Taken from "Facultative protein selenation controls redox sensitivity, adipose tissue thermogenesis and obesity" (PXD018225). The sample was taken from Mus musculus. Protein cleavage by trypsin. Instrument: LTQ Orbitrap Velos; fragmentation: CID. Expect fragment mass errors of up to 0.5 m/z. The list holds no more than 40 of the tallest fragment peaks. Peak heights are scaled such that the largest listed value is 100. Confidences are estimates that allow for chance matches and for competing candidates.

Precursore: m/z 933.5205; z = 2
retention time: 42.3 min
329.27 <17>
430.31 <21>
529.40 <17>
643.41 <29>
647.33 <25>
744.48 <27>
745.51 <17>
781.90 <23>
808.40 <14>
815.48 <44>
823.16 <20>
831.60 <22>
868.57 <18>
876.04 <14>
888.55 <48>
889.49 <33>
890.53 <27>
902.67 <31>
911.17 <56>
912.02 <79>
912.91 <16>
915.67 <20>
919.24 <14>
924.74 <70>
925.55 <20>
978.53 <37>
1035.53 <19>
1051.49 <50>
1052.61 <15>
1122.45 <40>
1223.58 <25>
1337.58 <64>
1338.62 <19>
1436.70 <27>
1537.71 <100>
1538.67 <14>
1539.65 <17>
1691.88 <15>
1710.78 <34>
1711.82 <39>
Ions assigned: y8 831.60 | y9 +G 888.55 | y10 +Y 1051.49 | y11 +A 1122.45 | y12 +T 1223.58 | y13 +N 1337.58 | y14 +V 1436.70 | y15 +T 1537.71 | b1 +(+229.16)-V 329.27 | b2 +T 430.31 | b3 +V 529.40 | b4 +N 643.41 | b6 +TA 815.48 | b7 +Y 978.53 | b8 +G 1035.53 | b15 1691.88 | b5 or y7 744.48 | prec-H2O^2+ 924.74 | y9 M+1 889.49 | y10 M+1 1052.61 | y13 M+1 1338.62 | y15 M+1 1538.67
Interpretation: (+229.16)-VTVNTAYGSNGVSVLR - 99%
Mods: a TMT 6/10/11-plex tag on the N-terminus | Calculated monoisotopic mass: 1865.0210 Da | Matched intensity: 61% | Backbone bonds with an ion: 9 of 15 | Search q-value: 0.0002 | Source protein: Neuroplastin (Nptn, P97300) | Position in protein: 87-102 | Precursor neutral mass: 1865.026 Da | Order not shown by the fragments: S9-L15